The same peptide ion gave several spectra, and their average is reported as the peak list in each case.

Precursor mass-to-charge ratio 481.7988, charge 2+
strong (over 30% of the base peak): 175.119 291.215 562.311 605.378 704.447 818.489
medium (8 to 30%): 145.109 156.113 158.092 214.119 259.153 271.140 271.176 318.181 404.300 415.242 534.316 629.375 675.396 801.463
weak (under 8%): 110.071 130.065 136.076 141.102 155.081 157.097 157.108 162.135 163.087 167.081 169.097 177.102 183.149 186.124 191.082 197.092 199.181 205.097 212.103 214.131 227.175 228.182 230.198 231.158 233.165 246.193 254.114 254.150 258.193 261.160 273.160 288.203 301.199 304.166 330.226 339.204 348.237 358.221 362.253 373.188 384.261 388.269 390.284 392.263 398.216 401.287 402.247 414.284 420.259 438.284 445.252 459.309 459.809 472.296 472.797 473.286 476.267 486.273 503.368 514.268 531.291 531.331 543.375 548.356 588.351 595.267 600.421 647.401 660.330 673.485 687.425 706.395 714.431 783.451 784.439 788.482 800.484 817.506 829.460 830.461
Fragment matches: 175.119 y1 +R, 288.203 y2 +L, 401.287 y3 +L, 548.356 y4 +F, 605.378 y5 +G, 704.447 y6 +V, 259.153 b1 +[iTRAQ4plex]-N, 358.221 b2 +V, 415.242 b3 +G, 562.311 b4 +F, 675.396 b5 +L, 788.482 b6 +L, 157.108 y1-H2O, 158.092 y1-NH3, 271.176 y2-NH3, 384.261 y3-NH3, 531.331 y4-NH3, 588.351 y5-NH3, 687.425 y6-NH3, 398.216 b3-NH3, 231.158 a1, 330.226 a2, 534.316 a4, 647.401 a5, 472.797 parent-H2O++, 473.286 parent-NH3++, 304.166 int(VGF), 318.181 int(GFL), 145.109 whole tag
Top hit: [iTRAQ4plex]-NVGFLLR
ID confidence: secure, 99%
Chemical formula: C42[13C]3H75N12[15N]O10 | Explained intensity: 49% | Residues the ladder does not order: none

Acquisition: Derived from Plasmodium falciparum. Frag. method: HCD.